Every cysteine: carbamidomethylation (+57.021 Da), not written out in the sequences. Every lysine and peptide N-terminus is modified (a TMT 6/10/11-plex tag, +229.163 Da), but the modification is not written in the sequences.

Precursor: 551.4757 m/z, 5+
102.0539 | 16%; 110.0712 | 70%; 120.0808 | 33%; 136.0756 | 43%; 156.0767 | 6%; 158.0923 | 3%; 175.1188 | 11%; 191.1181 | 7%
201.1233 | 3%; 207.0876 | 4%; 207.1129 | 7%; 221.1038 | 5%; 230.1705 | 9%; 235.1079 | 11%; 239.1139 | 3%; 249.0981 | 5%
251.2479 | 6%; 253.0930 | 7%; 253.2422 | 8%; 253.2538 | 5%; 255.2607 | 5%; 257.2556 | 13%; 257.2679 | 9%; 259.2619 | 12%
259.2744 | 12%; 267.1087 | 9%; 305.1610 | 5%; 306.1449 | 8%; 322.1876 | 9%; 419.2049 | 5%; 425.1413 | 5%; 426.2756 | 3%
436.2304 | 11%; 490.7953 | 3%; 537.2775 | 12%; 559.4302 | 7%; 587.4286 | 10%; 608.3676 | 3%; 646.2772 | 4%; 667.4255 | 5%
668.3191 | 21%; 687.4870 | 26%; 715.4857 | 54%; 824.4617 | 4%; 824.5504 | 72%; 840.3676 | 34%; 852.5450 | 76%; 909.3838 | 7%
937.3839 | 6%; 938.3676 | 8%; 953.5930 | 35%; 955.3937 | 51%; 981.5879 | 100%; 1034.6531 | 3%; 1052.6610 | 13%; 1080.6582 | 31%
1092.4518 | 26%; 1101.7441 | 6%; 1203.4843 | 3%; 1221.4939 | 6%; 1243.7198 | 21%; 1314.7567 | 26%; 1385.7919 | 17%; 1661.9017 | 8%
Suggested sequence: KQHEVYAAFEHN[+0.9840]GDMTNFR (prob. 99%)
Mods: deamidation on N12
Monoisotopic mass: 2752.3433 Da
Error: -0.4 ppm
Share of listed intensity explained: 88%
Bond coverage: 17 of 18
From protein: Vitellinogen open beta-sheet domain-containing protein (MGAL_10B011716, A0A8B6HL13)
Species: Mytilus galloprovincialis
Neutral mass: 2752.342 Da
Fragment ions: 102.0539 E immonium | 110.0712 H immonium | 120.0808 F immonium | 136.0756 Y immonium | 158.0923 y1-NH3 | 175.1188 y1 | 207.1129 internal-YA-CO | 230.1705 whole tag | 235.1079 internal-YA | 239.1139 internal-HE-CO | 249.0981 internal-HE-H2O | 253.0930 internal-HN[+0.9840] | 267.1087 internal-HE | 305.1610 y2-NH3 | 306.1449 internal-YAA | 322.1876 y2 | 419.2049 y3-NH3 | 425.1413 internal-HN[+0.9840]GD | 436.2304 y3 | 537.2775 y4 | 559.4302 a1 | 587.4286 b1 | 668.3191 y5 | 687.4870 a2 | 715.4857 b2 | 824.5504 a3 | 840.3676 y7 | 852.5450 b3 | 937.3839 y8-H2O | 938.3676 y8-NH3 | 953.5930 a4 | 955.3937 y8 | 981.5879 b4 | 1052.6610 a5 | 1080.6582 b5 | 1092.4518 y9 | 1203.4843 y10-H2O | 1221.4939 y10 | 1243.7198 b6 | 1314.7567 b7 | 1385.7919 b8 | 1661.9017 b10

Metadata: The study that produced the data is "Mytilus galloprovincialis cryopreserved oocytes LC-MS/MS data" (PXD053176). Source organism: Mytilus galloprovincialis. Conditions of this sample: material: oocytes; multiplexed conditions: seawater control, DMSO 1.5 M, ethylene glycol 1.5 M, each cryoprotectant with flash freezing or monitored slow freezing; fraction: 4. The protein sample was treated with trypsin for digestion. The mass spectrometer used for acquisition was LTQ Orbitrap Elite.